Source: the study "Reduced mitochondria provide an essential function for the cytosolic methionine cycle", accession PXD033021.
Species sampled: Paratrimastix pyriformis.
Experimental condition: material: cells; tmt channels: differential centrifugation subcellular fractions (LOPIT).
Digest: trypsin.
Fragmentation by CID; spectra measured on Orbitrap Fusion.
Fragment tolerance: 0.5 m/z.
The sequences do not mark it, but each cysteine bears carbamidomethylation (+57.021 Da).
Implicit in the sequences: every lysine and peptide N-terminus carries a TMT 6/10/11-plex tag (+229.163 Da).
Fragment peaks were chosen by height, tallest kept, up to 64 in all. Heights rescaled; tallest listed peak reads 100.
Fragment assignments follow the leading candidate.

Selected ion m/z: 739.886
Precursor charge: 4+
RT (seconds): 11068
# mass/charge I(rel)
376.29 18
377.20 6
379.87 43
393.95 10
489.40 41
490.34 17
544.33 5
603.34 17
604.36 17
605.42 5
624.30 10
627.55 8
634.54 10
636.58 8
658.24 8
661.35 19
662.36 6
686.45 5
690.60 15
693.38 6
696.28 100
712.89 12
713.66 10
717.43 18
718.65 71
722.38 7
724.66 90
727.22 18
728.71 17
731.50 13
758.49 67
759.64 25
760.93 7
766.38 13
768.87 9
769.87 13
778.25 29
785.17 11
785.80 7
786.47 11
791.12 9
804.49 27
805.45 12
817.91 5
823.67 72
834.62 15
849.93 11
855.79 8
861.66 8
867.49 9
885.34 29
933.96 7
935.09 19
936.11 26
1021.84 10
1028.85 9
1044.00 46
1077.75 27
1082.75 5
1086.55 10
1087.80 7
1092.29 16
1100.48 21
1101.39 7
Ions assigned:
- 758.49: y5
- 379.87: y5 2+
- 489.40: y2
- 804.49: b5
- 759.64: y5 iso1
- 661.35: y4
- 376.29: y1
- 717.43: b4
- 603.34: b3
- 604.36: y3
- 834.62: y13 2+
- 766.38: b11 2+
- 805.45: b5 iso1
- 786.47: b5-H2O
- 1028.85: y16 2+
- 867.49: b13 2+
- 662.36: y4 iso1
- 544.33: b7 2+
- 605.42: y3 iso1
Match: FLLNSPWTTIEAMEANLPGDLK + a calcium ion in place of two protons (+37.947 Da) (site open)
Chance of being right: 0.90